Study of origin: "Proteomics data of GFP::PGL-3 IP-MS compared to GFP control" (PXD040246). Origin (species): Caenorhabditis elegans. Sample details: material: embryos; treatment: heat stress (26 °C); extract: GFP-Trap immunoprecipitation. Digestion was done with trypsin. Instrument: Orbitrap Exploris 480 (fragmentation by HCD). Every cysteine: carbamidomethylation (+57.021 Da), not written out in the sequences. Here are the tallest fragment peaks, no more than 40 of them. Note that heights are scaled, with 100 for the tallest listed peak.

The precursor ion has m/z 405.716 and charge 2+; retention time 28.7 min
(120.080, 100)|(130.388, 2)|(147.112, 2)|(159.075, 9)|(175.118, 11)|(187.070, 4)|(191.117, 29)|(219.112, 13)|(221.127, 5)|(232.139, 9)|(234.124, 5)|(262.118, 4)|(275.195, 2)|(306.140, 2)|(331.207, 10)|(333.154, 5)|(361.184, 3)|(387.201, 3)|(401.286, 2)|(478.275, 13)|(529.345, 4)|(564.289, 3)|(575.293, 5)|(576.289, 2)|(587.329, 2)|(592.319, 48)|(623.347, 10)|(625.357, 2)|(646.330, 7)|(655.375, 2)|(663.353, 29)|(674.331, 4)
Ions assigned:
ion	m/z
y1	175.118
y2	232.139
y3	331.207
y4	478.275
y5	592.319
y6	663.353
b2	219.112
b3	333.154
y5-NH3	575.293
y6-NH3	646.330
a2	191.117
NF-CO internal	234.124
NF internal	262.118
NFV internal	361.184
Imm-F	120.080
Top candidate: FANFVGR (prob. 99%)
Modified residues: none
Chemical formula: C38H55N11O9
Explained intensity: 82%
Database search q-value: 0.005
Taxon: Caenorhabditis elegans
Precursor neutral mass: 809.417 Da
Order not fixed by the main ion series: none